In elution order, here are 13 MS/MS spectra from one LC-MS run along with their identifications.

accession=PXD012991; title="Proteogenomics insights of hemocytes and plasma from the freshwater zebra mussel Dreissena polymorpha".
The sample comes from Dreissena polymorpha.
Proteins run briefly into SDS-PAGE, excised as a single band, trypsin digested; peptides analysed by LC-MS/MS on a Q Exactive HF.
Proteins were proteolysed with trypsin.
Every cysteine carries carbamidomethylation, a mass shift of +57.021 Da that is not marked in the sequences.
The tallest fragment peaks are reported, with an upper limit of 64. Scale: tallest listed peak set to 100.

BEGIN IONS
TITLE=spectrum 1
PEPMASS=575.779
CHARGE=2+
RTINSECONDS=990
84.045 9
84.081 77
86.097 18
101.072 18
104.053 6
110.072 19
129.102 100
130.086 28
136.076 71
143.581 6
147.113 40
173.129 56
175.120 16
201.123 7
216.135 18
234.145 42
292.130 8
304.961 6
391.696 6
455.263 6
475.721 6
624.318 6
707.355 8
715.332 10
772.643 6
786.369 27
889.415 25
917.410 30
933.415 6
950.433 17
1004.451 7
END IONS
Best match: SLQDRDAMSK, 99%
Assigned peaks: 147.113: y1, 234.145: y2, 707.355: y6, 950.433: y8, 475.721: y8 2+, 201.123: b2, 715.332: b6, 786.369: b7, 917.410: b8, 1004.451: b9, 129.102: y1-H2O, 130.086: y1-NH3, 216.135: y2-H2O, 933.415: y8-NH3, 173.129: a2, 889.415: a8, 84.045: immonium Q-NH3, 84.081: immonium K-NH3, 86.097: immonium L/I, 101.072: immonium Q, 104.053: immonium M

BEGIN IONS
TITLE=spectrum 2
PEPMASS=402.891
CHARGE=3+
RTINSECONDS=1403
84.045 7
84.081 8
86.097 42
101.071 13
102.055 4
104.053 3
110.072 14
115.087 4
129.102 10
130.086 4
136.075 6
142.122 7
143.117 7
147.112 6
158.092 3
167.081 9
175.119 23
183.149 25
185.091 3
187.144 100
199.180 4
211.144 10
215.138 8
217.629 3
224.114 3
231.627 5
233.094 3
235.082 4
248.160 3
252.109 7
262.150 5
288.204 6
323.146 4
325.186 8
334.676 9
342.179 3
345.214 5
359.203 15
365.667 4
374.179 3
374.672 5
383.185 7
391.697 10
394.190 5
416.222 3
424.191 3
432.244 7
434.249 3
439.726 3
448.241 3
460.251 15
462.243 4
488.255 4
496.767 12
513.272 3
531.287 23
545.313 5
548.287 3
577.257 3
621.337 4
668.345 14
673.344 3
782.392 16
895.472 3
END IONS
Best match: TIPINHATPSR, 99%
Assigned peaks: 175.119: y1, 262.150: y2, 359.203: y3, 460.251: y4, 531.287: y5, 668.345: y6, 334.676: y6 2+, 782.392: y7, 391.697: y7 2+, 895.472: y8, 448.241: y8 2+, 496.767: y9 2+, 215.138: b2, 158.092: y1-NH3, 342.179: y3-NH3, 513.272: y5-H2O, 383.185: y7-NH3 2+, 439.726: y8-NH3 2+, 488.255: y9-NH3 2+, 416.222: b8-NH3 2+, 187.144: a2, 167.081: internal PS-H2O, 183.149: internal IP-CO, 185.091: internal PS, 211.144: internal IP, 224.114: internal NH-CO, 252.109: internal NH, 323.146: internal NHA, 325.186: internal PIN, 424.191: internal NHAT, 462.243: internal PINH, 86.097: immonium L/I, 110.072: immonium H

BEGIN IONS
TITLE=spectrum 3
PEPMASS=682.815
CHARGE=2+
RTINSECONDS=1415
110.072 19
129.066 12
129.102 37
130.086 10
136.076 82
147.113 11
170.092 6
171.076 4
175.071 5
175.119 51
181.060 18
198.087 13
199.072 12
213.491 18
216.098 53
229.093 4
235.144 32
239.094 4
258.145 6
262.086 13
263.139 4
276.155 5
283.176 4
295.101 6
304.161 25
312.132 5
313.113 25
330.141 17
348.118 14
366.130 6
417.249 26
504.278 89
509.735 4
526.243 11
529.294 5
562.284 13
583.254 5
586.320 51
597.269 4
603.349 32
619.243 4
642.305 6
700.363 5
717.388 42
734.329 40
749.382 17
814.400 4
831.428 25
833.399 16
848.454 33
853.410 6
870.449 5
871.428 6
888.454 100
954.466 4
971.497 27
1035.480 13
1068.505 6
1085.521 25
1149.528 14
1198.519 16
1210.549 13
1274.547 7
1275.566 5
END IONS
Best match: TNNM[+15.9949]GNNVSLER, 99%
Assigned peaks: 175.119: y1, 304.161: y2, 417.249: y3, 504.278: y4, 603.349: y5, 717.388: y6, 831.428: y7, 888.454: y8, 1035.480: y9, 1149.528: y10, 216.098: b2, 330.141: b3, 586.320: y5-NH3, 700.363: y6-NH3, 814.400: y7-NH3, 870.449: y8-H2O, 871.428: y8-NH3, 971.497: y9-CH4SO, 509.735: y9-NH3 2+, 198.087: b2-H2O, 199.072: b2-NH3, 312.132: b3-H2O, 313.113: b3-NH3, 229.093: internal NN, 262.086: internal NM[+15.9949]

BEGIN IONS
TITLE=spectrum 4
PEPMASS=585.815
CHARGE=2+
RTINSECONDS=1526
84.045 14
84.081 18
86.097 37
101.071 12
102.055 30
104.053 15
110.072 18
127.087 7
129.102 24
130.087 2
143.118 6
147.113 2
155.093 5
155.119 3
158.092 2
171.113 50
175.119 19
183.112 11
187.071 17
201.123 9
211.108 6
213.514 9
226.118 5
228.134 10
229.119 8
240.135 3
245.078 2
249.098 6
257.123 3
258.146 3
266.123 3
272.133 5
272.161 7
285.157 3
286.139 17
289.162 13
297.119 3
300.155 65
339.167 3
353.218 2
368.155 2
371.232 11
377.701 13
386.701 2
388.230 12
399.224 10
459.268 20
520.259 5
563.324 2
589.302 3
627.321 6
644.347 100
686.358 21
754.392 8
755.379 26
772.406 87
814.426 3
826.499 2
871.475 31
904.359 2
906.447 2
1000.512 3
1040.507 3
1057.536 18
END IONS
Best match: LGEVQGQAVNR, 99%
Assigned peaks: 175.119: y1, 289.162: y2, 388.230: y3, 459.268: y4, 644.347: y6, 772.406: y7, 871.475: y8, 1000.512: y9, 1057.536: y10, 171.113: b2, 300.155: b3, 399.224: b4, 158.092: y1-NH3, 272.133: y2-NH3, 627.321: y6-NH3, 755.379: y7-NH3, 1040.507: y10-NH3, 143.118: a2, 272.161: a3, 187.071: internal GE, 201.123: internal EV-CO, 211.108: internal EV-H2O, 228.134: internal VQ, 229.119: internal EV, 257.123: internal GQA, 285.157: internal VQG, 286.139: internal GEV, 84.045: immonium E-H2O, 86.097: immonium L/I, 101.071: immonium Q, 102.055: immonium E

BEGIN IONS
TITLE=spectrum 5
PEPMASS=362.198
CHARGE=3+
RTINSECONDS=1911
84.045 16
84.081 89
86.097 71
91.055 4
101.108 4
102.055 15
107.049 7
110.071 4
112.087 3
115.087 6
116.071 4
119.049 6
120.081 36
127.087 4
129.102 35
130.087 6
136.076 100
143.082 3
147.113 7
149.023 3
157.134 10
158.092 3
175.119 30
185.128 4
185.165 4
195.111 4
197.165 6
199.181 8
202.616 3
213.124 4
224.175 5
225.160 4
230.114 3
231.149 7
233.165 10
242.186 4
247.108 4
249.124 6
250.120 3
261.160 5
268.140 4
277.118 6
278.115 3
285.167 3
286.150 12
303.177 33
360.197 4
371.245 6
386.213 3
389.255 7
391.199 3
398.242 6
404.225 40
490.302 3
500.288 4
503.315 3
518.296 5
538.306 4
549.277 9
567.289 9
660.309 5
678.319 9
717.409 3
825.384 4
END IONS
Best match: KLFEYTQR, 99%
Assigned peaks: 175.119: y1, 303.177: y2, 404.225: y3, 202.616: y3 2+, 567.289: y4, 242.186: b2, 389.255: b3, 518.296: b4, 158.092: y1-NH3, 285.167: y2-H2O, 286.150: y2-NH3, 386.213: y3-H2O, 549.277: y4-H2O, 678.319: y5-H2O, 825.384: y6-H2O, 224.175: b2-H2O, 225.160: b2-NH3, 371.245: b3-H2O, 500.288: b4-H2O, 101.108: a1, 490.302: a4, 230.114: internal TQ, 233.165: internal LF-CO, 249.124: internal FE-CO, 261.160: internal LF, 277.118: internal FE, 84.045: immonium E-H2O, 84.081: immonium K-NH3, 86.097: immonium L/I, 102.055: immonium E, 112.087: immonium R-NH3, 120.081: immonium F, 136.076: immonium Y

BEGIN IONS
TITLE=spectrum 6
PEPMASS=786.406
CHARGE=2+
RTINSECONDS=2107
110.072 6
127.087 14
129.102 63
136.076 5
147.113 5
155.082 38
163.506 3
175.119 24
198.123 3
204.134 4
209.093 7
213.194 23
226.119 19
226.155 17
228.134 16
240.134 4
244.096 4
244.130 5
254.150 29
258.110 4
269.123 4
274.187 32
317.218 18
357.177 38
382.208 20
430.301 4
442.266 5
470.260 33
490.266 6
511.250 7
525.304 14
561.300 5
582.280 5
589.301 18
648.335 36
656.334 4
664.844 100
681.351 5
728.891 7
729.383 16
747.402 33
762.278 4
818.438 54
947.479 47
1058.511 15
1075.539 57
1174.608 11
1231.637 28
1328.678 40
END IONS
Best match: DKPGVQEAVSASEVR, 99%
Assigned peaks: 175.119: y1, 274.187: y2, 490.266: y4, 561.300: y5, 648.335: y6, 747.402: y7, 818.438: y8, 947.479: y9, 1075.539: y10, 1174.608: y11, 1231.637: y12, 1328.678: y13, 664.844: y13 2+, 728.891: y14 2+, 244.130: b2, 729.383: y7-H2O, 1058.511: y10-NH3, 656.334: y13-NH3 2+, 226.119: b2-H2O, 127.087: internal PG-CO, 155.082: internal PG, 226.155: internal KP, 228.134: internal VQ, 254.150: internal PGV, 258.110: internal QE, 357.177: internal VQE, 382.208: internal PGVQ, 511.250: internal PGVQE

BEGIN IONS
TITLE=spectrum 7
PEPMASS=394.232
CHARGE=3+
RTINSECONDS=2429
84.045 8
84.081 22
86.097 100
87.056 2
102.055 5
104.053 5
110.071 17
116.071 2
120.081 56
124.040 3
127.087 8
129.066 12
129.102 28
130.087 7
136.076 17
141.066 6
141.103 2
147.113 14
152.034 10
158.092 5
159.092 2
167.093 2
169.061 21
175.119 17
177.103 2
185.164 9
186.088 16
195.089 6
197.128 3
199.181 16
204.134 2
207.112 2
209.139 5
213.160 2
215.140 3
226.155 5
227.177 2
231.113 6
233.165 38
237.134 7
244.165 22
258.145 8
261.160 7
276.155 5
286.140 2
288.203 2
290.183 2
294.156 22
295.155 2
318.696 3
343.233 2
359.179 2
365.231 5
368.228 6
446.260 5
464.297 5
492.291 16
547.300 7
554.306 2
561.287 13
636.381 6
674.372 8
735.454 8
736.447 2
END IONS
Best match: GQFIVGHVVPK, 99%
Assigned peaks: 147.113: y1, 244.165: y2, 343.233: y3, 290.183: y5 2+, 636.381: y6, 318.696: y6 2+, 735.454: y7, 368.228: y7 2+, 186.088: b2, 129.102: y1-H2O, 130.087: y1-NH3, 226.155: y2-H2O, 169.061: b2-NH3, 158.092: a2, 167.093: internal GH-CO, 185.164: internal IV-CO, 195.089: internal GH, 197.128: internal VP, 209.139: internal HV-CO, 213.160: internal IV, 233.165: internal FI-CO, 237.134: internal HV, 261.160: internal FI, 294.156: internal VGH, 84.045: immonium Q-NH3, 84.081: immonium K-NH3, 86.097: immonium L/I, 110.071: immonium H, 120.081: immonium F

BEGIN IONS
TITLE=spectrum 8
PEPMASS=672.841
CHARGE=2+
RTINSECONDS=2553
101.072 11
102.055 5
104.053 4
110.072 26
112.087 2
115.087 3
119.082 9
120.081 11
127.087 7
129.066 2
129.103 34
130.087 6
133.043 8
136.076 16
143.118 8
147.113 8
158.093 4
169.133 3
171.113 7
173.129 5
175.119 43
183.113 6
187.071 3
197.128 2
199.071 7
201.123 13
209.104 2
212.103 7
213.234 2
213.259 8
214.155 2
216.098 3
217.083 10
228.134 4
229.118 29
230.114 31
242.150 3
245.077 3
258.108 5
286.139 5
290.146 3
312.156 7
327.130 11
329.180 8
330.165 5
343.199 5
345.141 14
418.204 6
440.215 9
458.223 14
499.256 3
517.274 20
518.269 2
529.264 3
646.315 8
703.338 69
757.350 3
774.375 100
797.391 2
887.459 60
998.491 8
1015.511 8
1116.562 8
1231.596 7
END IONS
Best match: IDTQLAGEVQDR, 99%
Assigned peaks: 175.119: y1, 290.146: y2, 418.204: y3, 517.274: y4, 646.315: y5, 703.338: y6, 774.375: y7, 887.459: y8, 1015.511: y9, 1116.562: y10, 1231.596: y11, 229.118: b2, 330.165: b3, 458.223: b4, 158.093: y1-NH3, 757.350: y7-NH3, 998.491: y9-NH3, 312.156: b3-H2O, 440.215: b4-H2O, 201.123: a2, 129.066: internal AG, 187.071: internal GE, 199.071: internal DT-H2O, 212.103: internal TQ-H2O, 214.155: internal QL-CO, 217.083: internal DT, 228.134: internal VQ, 230.114: internal TQ, 242.150: internal QL, 258.108: internal AGE, 286.139: internal GEV, 327.130: internal DTQ-H2O, 343.199: internal TQL, 345.141: internal DTQ, 101.072: immonium Q, 102.055: immonium E, 112.087: immonium R-NH3

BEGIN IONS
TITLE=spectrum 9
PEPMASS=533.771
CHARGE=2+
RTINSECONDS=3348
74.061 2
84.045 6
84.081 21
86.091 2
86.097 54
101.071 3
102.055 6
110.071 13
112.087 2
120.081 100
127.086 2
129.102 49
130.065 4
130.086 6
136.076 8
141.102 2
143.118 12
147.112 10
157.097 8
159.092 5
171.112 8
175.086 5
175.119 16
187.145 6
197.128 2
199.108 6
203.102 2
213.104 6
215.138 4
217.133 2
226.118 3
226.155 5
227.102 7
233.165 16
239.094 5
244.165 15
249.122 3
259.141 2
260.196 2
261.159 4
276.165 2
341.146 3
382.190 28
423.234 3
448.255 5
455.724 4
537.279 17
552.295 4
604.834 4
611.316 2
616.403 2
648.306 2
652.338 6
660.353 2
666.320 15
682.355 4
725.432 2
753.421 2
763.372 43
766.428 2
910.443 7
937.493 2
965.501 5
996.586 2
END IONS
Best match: GVFPENFTR, 99%
Assigned peaks: 175.119: y1, 276.165: y2, 423.234: y3, 537.279: y4, 666.320: y5, 763.372: y6, 382.190: y6 2+, 910.443: y7, 455.724: y7 2+, 157.097: b2, 259.141: y2-NH3, 648.306: y5-H2O, 129.102: a2, 199.108: internal PE-CO, 227.102: internal PE, 249.122: internal FT, 341.146: internal PEN, 74.061: immonium T, 84.045: immonium E-H2O, 102.055: immonium E, 112.087: immonium R-NH3, 120.081: immonium F

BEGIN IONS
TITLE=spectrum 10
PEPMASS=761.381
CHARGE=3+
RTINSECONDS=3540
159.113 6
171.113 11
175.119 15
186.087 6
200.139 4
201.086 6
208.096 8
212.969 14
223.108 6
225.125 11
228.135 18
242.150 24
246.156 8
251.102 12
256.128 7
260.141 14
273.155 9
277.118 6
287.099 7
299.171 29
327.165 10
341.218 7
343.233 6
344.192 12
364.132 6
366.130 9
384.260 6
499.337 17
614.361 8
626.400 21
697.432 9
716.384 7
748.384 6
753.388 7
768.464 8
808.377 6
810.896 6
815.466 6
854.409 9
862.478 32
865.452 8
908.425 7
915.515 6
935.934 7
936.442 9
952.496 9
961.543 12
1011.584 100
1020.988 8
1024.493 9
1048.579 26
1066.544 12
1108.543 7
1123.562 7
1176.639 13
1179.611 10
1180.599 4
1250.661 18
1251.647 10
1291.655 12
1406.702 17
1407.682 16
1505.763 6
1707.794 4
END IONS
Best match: IQGLYSDVDDQSVTFDRPVK, 99%
Assigned peaks: 343.233: y3, 499.337: y4, 614.361: y5, 862.478: y7, 961.543: y8, 1048.579: y9, 1176.639: y10, 1291.655: y11, 1406.702: y12, 1505.763: y13, 753.388: y13 2+, 810.896: y14 2+, 1707.794: y15, 854.409: y15 2+, 935.934: y16 2+, 1020.988: y18 2+, 242.150: b2, 299.171: b3, 225.125: b2-NH3, 366.130: internal YSD, 936.442: y16 2+ isotope

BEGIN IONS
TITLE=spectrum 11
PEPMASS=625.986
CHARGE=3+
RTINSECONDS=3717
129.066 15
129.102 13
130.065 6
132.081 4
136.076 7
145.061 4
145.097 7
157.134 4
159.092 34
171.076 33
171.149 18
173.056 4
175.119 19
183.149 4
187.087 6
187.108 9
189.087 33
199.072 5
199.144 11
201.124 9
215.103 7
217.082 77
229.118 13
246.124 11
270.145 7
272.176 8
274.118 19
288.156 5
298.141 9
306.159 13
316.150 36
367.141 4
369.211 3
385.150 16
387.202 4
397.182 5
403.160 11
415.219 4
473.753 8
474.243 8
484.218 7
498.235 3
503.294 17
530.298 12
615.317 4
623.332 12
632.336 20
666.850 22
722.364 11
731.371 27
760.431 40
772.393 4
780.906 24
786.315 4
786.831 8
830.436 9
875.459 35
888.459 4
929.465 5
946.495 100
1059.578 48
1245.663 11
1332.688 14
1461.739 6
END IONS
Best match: TDVVESWIADKETQVR, 99%
Assigned peaks: 175.119: y1, 503.294: y4, 632.336: y5, 760.431: y6, 875.459: y7, 946.495: y8, 473.753: y8 2+, 1059.578: y9, 530.298: y9 2+, 1245.663: y10, 623.332: y10 2+, 1332.688: y11, 666.850: y11 2+, 1461.739: y12, 731.371: y12 2+, 780.906: y13 2+, 830.436: y14 2+, 217.082: b2, 316.150: b3, 415.219: b4, 929.465: y8-NH3, 722.364: y12-H2O 2+, 772.393: y13-NH3 2+, 199.072: b2-H2O, 298.141: b3-H2O, 189.087: a2, 288.156: a3, 171.149: internal VV-CO, 187.108: internal DV-CO, 199.144: internal VV, 201.124: internal VE-CO, 215.103: internal DV, 229.118: internal VE, 246.124: internal SW-CO, 274.118: internal SW, 385.150: internal ESW-H2O, 387.202: internal SWI, 403.160: internal ESW, 159.092: immonium W

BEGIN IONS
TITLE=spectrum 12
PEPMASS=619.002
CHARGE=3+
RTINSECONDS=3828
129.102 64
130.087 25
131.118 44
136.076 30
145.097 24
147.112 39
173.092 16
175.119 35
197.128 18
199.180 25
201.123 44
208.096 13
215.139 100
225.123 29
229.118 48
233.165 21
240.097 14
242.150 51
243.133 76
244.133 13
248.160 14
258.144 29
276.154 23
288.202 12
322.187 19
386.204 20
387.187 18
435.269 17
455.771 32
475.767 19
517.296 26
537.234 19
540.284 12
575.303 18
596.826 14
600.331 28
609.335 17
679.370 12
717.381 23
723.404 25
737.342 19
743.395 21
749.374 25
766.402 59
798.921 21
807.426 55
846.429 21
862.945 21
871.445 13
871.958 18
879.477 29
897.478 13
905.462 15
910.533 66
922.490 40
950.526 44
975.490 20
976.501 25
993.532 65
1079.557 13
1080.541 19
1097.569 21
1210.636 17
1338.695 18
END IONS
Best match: LQQQLRELEAELQEK, 99%
Assigned peaks: 147.112: y1, 276.154: y2, 517.296: y4, 717.381: y6, 846.429: y7, 679.370: y11 2+, 743.395: y12 2+, 807.426: y13 2+, 871.445: y14 2+, 242.150: b2, 1338.695: b11, 129.102: y1-H2O, 130.087: y1-NH3, 258.144: y2-H2O, 386.204: y3-H2O, 387.187: y3-NH3, 798.921: y13-NH3 2+, 862.945: y14-NH3 2+, 225.123: b2-NH3, 879.477: b7-NH3, 596.826: b10-NH3 2+

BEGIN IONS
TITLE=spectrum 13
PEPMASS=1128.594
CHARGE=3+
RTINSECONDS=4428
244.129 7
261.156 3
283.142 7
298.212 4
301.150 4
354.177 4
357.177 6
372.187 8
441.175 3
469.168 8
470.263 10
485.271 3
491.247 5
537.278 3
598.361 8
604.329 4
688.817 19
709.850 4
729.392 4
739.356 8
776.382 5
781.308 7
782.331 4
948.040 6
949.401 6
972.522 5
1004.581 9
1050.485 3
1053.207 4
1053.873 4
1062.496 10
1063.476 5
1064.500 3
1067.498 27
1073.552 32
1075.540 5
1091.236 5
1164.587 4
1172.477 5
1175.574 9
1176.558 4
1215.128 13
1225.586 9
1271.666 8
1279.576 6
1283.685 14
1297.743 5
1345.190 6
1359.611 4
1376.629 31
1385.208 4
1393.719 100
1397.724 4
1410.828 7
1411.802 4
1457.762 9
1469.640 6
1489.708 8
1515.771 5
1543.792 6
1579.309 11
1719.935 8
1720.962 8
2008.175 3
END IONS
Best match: ILAGDKPFITAQILRQELPPDQAEYCIQR, 90%
Assigned peaks: 739.356: y5, 1067.498: y8, 1279.576: y10, 1376.629: y11, 688.817: y11 2+, 1489.708: y12, 1164.587: y19 2+, 1215.128: y20 2+, 1271.666: y21 2+, 1345.190: y22 2+, 1393.719: y23 2+, 1457.762: y24 2+, 1543.792: y26 2+, 1579.309: y27 2+, 1053.207: y27 3+, 298.212: b3, 470.263: b5, 598.361: b6, 948.040: b17 2+, 2008.175: b18, 1004.581: b18 2+, 1359.611: y11-NH3, 1385.208: y23-NH3 2+, 244.129: internal DK, 301.150: internal GDK, 357.177: internal LAGD, 372.187: internal AGDK